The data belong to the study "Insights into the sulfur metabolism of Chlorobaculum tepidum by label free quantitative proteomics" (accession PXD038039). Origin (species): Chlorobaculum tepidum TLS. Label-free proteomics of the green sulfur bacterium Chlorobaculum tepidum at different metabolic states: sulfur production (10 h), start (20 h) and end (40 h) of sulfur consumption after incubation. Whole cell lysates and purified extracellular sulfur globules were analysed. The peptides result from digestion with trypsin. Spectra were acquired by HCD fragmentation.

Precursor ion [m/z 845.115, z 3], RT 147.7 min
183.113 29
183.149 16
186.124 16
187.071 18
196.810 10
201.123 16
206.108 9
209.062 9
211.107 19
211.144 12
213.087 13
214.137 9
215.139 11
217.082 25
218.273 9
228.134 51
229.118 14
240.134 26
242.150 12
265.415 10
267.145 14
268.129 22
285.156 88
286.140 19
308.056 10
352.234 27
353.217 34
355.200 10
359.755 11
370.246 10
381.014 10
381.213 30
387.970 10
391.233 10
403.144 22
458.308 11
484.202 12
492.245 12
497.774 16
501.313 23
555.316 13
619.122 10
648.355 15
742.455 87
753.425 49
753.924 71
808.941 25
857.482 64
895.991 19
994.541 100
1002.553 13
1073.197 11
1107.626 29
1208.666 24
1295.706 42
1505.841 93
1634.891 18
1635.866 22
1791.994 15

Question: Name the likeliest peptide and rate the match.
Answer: LNGIDTEGVEPLSTIHDQINVLR (near certain, 99%)

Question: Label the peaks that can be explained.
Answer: 183.113 = LS-H2O internal, 183.149 = PL-CO internal, 187.071 = EG internal, 201.123 = LS internal, 211.107 = b2-NH3+, 211.144 = PL internal, 215.139 = TI internal, 217.082 = DT internal, 228.134 = b2+, 229.118 = ID internal, 242.150 = QI internal, 267.145 = b3-H2O+, 268.129 = b3-NH3+, 285.156 = b3+, 286.140 = GID internal, 370.246 = y3-NH3+, 381.213 = b4-NH3+, 403.144 = DTEG internal, 497.774 = y8++, 501.313 = y4+, 648.355 = y11++, 742.455 = y6+, 753.425 = y13++, 753.924 = y13++ iso1, 808.941 = y14-H2O++, 857.482 = y7+, 895.991 = y16++, 994.541 = y8+, 1107.626 = y9+, 1208.666 = y10+, 1295.706 = y11+, 1505.841 = y13+, 1634.891 = y14+

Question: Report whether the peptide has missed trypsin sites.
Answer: None were missed.